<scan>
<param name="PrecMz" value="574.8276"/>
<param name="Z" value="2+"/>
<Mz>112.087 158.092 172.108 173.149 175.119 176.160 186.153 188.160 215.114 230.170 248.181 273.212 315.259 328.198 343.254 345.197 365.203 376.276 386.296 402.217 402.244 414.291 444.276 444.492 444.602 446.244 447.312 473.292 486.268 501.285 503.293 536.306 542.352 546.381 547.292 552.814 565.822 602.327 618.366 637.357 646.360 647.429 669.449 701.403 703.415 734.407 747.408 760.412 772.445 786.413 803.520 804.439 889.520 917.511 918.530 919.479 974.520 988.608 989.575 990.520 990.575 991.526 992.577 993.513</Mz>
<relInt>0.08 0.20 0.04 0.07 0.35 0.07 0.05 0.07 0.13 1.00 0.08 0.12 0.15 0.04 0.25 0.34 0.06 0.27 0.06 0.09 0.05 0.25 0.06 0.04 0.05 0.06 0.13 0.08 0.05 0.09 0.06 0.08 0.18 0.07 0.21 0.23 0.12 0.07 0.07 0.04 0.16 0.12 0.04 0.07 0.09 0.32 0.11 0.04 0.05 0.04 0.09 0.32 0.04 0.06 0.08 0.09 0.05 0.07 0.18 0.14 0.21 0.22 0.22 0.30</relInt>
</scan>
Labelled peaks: y(1) (175.119), y(4) (402.244), y(5) (503.293), y(7) (703.415), b(1) (345.197), b(2) (446.244), b(3) (547.292), b(4) (646.360), b(5) (747.408), b(7) (917.511), y(1)-NH3 (158.092), y(2)-NH3 (215.114), y(3)-NH3 (328.198), y(5)-NH3 (486.268), b(6)-H2O (786.413), a(4) (618.366), a(7) (889.520), prec-H2O++ (565.822), immonium R-NH3 (112.087), whole tag (230.170)
Best candidate: (tmt)-DTTVTGLGR
Probability: 0.99
Modified residues: a TMT 6/10/11-plex tag on the N-terminus
Molecular formula: C45[13C]4H86N13[15N]O17
Bonds covered: 7 of 8
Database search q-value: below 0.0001
Protein's organism: Rattus norvegicus
Neutral mass: 1147.641 Da
Order not shown by the fragments: G6-L7

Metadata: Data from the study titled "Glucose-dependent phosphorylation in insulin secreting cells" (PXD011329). Derived from Rattus norvegicus. Conditions of this sample: strain: INS-1E; material: cell lysate; medium: Krebs-Ringer bicarbonate HEPES buffer; multiplexed conditions: high glucose 16.7 mM and low glucose 2.5 mM at 5, 30 and 60 min. enzyme=trypsin. Tandem mass spectra were obtained on LTQ Orbitrap Elite.